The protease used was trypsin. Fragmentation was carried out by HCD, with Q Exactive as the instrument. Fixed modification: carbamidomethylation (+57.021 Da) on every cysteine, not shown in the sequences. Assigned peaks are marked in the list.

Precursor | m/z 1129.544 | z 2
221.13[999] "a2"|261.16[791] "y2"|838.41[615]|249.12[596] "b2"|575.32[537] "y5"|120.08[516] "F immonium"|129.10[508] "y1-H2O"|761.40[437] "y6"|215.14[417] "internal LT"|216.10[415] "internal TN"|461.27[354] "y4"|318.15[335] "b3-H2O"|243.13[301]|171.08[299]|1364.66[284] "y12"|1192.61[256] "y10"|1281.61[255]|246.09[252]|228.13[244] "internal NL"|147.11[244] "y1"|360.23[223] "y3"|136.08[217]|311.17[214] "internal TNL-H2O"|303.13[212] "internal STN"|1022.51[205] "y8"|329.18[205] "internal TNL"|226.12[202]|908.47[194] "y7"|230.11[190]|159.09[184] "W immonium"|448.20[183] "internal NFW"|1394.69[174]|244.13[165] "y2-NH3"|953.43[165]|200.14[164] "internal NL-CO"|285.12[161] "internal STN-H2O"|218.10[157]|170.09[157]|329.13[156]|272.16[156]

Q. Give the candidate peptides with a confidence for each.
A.
* TFSTNLTEGDGINFWNTVNK - 0.99

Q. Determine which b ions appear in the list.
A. b2.